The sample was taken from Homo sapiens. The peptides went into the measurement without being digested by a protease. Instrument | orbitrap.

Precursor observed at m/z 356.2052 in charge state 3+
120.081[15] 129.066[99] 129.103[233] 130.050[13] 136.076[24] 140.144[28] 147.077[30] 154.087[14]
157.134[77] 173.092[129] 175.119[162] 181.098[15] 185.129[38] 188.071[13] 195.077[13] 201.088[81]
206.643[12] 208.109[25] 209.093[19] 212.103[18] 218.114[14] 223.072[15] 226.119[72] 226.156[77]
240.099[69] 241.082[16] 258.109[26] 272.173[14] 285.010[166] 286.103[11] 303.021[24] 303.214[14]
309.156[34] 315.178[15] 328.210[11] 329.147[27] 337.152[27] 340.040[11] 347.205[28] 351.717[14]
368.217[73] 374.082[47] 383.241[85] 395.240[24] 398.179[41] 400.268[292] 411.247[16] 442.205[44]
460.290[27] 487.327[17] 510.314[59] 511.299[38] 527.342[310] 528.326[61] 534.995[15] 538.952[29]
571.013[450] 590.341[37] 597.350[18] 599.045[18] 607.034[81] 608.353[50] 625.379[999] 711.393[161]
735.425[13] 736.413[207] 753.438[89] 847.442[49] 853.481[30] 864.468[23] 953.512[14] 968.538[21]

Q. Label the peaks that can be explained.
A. {"y1 +R": 175.119, "y2 +K": 303.214, "y3 +P": 400.268, "y4 +Q": 528.326, "y5 +P": 625.379, "y6 +Q": 753.438, "y8 +AE": 953.512, "b2 +IA": 185.129, "y3-17": 383.241, "y4-18": 510.314, "y4-17": 511.299, "y5-17": 608.353, "y6-17": 736.413, "y7-18": 864.468, "a2": 157.134, "internal AE-28": 173.092, "internal AE": 201.088, "internal QP": 226.119, "internal PK": 226.156, "internal EQ-18": 240.099, "internal EQ": 258.109, "internal AEQ": 329.147}

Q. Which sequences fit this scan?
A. IAEQPQPKR
ID confidence: almost certain, 99%
Not ruled out: none in contention